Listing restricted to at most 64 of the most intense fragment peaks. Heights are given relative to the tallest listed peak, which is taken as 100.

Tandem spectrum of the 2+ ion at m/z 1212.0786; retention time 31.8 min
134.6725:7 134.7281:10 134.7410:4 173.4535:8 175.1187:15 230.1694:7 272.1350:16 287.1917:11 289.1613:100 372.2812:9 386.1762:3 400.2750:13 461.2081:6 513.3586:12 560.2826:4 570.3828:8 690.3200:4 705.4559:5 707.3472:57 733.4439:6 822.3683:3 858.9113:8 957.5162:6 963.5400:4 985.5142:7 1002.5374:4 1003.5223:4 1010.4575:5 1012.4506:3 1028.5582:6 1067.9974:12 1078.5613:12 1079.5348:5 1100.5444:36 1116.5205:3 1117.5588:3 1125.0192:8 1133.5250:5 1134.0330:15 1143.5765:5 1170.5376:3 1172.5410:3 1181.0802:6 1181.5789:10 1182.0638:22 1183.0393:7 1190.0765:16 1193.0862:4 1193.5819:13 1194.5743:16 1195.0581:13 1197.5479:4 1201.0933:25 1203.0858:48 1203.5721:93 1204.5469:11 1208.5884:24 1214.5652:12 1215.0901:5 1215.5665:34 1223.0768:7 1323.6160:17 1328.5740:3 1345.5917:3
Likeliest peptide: (+229.16)-GILGYTEDDVVSTDFVGDNR and a sodium ion in place of a proton (+21.982 Da), position not fixed by the fragments [0.90]
Neutral mass: 2422.143 Da
Marked peaks: 175.1187 [y(1)]; 289.1613 [y(2)]; 461.2081 [y(4)]; 560.2826 [y(5)]; 707.3472 [y(6)]; 822.3683 [y(7)]; 1010.4575 [y(9)]; 1208.5884 [y(11)]; 1323.6160 [y(12)]; 1012.4506 [y(18)++]; 287.1917 [b(1)]; 400.2750 [b(2)]; 513.3586 [b(3)]; 570.3828 [b(4)]; 733.4439 [b(5)]; 985.5142 [b(7)]; 1100.5444 [b(8)]; 1215.5665 [b(9)]; 272.1350 [y(2)-NH3]; 386.1762 [y(3)-H2O]; 690.3200 [y(6)-NH3]; 1197.5479 [b(9)-H2O]; 372.2812 [a(2)]; 957.5162 [a(7)]; 1203.0858 [p-H2O++]; 1203.5721 [p-NH3++]; 230.1694 [tag ion]

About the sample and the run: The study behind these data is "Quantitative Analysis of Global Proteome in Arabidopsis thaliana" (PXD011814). The sample under study is from Arabidopsis thaliana. Recorded for this sample: material: seedling. The peptides come from proteins digested with trypsin. The measurements used Q Exactive as the mass spectrometer and HCD for fragmentation.